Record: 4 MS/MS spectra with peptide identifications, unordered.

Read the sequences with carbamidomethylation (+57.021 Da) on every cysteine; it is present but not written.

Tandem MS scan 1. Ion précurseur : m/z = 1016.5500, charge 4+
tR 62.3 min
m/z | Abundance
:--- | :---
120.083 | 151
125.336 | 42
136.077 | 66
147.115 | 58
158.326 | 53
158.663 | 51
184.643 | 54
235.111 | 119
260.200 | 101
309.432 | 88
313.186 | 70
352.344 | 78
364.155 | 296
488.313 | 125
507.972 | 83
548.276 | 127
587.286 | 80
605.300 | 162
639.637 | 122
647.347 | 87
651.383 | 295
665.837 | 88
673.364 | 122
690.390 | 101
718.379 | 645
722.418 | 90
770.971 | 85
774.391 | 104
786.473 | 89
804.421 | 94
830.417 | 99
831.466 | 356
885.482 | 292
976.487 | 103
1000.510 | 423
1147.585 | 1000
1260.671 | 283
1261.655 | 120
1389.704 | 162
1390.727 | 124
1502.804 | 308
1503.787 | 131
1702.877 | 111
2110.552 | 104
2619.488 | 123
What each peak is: 147.115 is y1 +K | 260.200 is y2 +I | 488.313 is y4 +EV | 651.383 is y5 +Y | 722.418 is y6 +A | 885.482 is y7 +Y | 1000.510 is y8 +D | 1147.585 is y9 +F | 1260.671 is y10 +L | 1389.704 is y11 +E | 1502.804 is y12 +L | 235.111 is b2 +AY | 364.155 is b3 +E | 548.276 is b5 +IA | 605.300 is b6 +G | 718.379 is b7 +L | 831.466 is b8 +L | 587.286 is b6-H2O | 690.390 is a7 | 120.083 is Imm-F | 136.077 is Imm-Y
Match: AYEIAGLLGDIGGQMGLFIGASILTVLELFDYAYEVIK
Certainty: 90%
Molecular formula: C191H296N40O55S
Calculated monoisotopic mass: 4062.1315 Da
Residues whose order the peaks leave open: A1-Y2, I4-A5, G9-V26, E35-V36

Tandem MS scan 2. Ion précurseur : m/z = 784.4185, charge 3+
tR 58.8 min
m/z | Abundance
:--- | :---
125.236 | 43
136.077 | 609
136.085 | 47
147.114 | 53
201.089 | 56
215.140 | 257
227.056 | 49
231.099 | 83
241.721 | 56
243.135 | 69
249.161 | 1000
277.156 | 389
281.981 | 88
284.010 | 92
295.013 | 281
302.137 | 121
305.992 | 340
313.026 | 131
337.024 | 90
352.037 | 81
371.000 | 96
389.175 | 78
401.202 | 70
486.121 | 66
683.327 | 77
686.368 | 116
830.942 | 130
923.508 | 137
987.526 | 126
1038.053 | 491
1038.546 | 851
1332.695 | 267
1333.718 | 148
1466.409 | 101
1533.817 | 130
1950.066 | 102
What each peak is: 147.114 is y1 +K | 1332.695 is y11 | 830.942 is y14²⁺ +QSI | 987.526 is y17²⁺ +EAL | 1038.053 is y18²⁺ +T | 277.156 is b2 +YL | 1038.546 is b18²⁺ | 249.161 is a2 | 201.089 is internal EA | 215.140 is internal LT | 231.099 is internal TE | 243.135 is internal EL | 302.137 is internal TEA | 136.077 is Imm-Y
Match: YLTEALQSISELELEDKLEK
Certainty: 90%
Molecular formula: C104H171N23O38
Calculated monoisotopic mass: 2350.2155 Da
Residues whose order the peaks leave open: Y1-L2, E4-L6, Q7-I9, S10-L18

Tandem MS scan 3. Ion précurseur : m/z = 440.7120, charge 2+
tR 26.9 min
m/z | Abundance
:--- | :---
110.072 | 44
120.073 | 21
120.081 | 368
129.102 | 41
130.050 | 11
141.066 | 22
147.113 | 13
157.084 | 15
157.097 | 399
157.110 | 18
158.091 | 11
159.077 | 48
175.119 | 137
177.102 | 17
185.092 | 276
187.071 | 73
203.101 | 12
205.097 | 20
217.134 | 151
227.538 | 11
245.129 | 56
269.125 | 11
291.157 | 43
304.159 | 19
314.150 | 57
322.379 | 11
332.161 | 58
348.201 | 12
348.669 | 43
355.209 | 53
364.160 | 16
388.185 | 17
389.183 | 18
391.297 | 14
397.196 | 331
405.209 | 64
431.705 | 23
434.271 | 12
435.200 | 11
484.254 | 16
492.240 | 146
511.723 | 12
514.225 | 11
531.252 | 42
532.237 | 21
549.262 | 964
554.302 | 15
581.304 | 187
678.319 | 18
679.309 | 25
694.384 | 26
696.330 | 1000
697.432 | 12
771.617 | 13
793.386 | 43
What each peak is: 175.119 is y1 +R | 304.159 is y2 +E | 405.209 is y3 +T | 492.240 is y4 +S | 549.262 is y5 +G | 696.330 is y6 +F | 348.669 is y6²⁺ | 793.386 is y7 +P | 397.196 is y7²⁺ | 185.092 is b2 +SP | 332.161 is b3 +F | 389.183 is b4 +G | 157.110 is y1-H2O | 158.091 is y1-NH3 | 388.185 is y3-NH3 | 531.252 is y5-H2O | 532.237 is y5-NH3 | 678.319 is y6-H2O | 679.309 is y6-NH3 | 314.150 is b3-H2O | 157.097 is a2 | 431.705 is precursor-H2O²⁺ | 177.102 is internal FG-CO | 205.097 is internal FG | 217.134 is internal PF-CO | 245.129 is internal PF | 120.081 is Imm-F
Match: SPFGSTER
Certainty: 99%
Molecular formula: C37H57N11O14
Calculated monoisotopic mass: 879.4086 Da
Residues whose order the peaks leave open: none

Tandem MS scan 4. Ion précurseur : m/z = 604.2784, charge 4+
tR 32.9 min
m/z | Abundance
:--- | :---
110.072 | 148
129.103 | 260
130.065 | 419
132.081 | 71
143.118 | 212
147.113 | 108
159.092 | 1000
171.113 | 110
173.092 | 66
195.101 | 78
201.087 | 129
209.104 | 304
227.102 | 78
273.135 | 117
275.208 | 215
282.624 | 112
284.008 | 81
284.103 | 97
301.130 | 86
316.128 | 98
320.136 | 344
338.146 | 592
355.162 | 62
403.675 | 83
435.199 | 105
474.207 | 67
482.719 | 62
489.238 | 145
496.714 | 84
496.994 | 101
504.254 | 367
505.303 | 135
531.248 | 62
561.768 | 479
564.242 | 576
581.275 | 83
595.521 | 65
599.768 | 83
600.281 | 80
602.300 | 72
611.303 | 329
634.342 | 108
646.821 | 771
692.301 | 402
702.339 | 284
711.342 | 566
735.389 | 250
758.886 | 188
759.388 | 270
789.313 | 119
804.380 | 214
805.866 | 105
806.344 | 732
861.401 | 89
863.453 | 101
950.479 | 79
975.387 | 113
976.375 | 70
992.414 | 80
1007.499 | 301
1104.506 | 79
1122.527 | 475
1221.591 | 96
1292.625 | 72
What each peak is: 147.113 is y1 +K | 275.208 is y2 +K | 505.303 is y4 +TE | 634.342 is y5 +E | 735.389 is y6 +T | 863.453 is y7 +Q | 950.479 is y8 +S | 1007.499 is y9 +G | 504.254 is y9²⁺ | 1122.527 is y10 +D | 561.768 is y10²⁺ | 1221.591 is y11 +V | 611.303 is y11²⁺ | 1292.625 is y12 +A | 646.821 is y12²⁺ | 711.342 is y13²⁺ +E | 804.380 is y14²⁺ +W | 861.401 is y15²⁺ +N | 209.104 is b2 +HA | 338.146 is b3 +E | 435.199 is b4 +P | 564.242 is b5 +E | 282.624 is b5²⁺ | 692.301 is b6 +Q | 806.344 is b7 +N | 403.675 is b7²⁺ | 992.414 is b8 +W | 496.714 is b8²⁺ | 129.103 is y1-H2O | 602.300 is y11-H2O²⁺ | 702.339 is y13-H2O²⁺ | 320.136 is b3-H2O | 789.313 is b7-NH3 | 599.768 is precursor-NH3⁴⁺ | 143.118 is internal AV-CO | 171.113 is internal AV | 173.092 is internal AE-CO | 201.087 is internal AE | 227.102 is internal EP | 273.135 is internal NW-CO | 301.130 is internal NW | 316.128 is internal WE | 355.162 is internal PEQ | 110.072 is Imm-H | 159.092 is Imm-W
Match: HAEPEQNWEAVDGSQTETEKK picked at isotope +1
Certainty: 90%
Molecular formula: C101H153N29O40
Calculated monoisotopic mass: 2412.0830 Da
Residues whose order the peaks leave open: H1-A2, T18-E19

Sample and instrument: Sample species: Homo sapiens. Cleavage enzyme: trypsin. Frag. method: HCD.